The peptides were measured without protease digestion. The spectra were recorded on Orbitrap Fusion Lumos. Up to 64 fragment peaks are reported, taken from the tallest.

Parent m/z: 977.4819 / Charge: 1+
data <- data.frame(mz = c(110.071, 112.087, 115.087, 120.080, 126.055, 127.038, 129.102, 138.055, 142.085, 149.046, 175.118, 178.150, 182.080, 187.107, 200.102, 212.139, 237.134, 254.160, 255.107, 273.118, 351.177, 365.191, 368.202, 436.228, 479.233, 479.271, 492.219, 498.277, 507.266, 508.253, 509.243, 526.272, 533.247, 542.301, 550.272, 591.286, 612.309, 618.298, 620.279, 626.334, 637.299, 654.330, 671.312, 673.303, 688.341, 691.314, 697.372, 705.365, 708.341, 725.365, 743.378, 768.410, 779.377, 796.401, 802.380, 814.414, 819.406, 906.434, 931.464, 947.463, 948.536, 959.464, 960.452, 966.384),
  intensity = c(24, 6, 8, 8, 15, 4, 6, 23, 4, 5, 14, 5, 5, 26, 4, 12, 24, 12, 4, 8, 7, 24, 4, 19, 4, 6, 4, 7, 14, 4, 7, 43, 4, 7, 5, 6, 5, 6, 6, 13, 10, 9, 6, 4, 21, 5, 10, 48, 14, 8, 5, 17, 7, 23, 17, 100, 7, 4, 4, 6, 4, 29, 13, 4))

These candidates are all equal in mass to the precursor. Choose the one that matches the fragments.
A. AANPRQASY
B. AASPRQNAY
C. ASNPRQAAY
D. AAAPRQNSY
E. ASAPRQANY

C. Compare the matched b and y ions: 3 for A, 4 for B, 9 for C, 3 for D and 4 for E.

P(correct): 0.99
Peak identities:
y1	182.080
y6	705.365
y7	819.406
y8	906.434
b3	273.118
b5	526.272
b6	654.330
b7	725.365
b8	796.401
y5-NH3	591.286
y6-NH3	688.341
y7-NH3	802.380
b5-NH3	509.243
b6-NH3	637.299
b7-NH3	708.341
b8-NH3	779.377
a5	498.277
a6	626.334
a7	697.372
a8	768.410
precursor-H2O	959.464
precursor-NH3	960.452
internal-NPR	368.202
R-NH3 immonium	112.087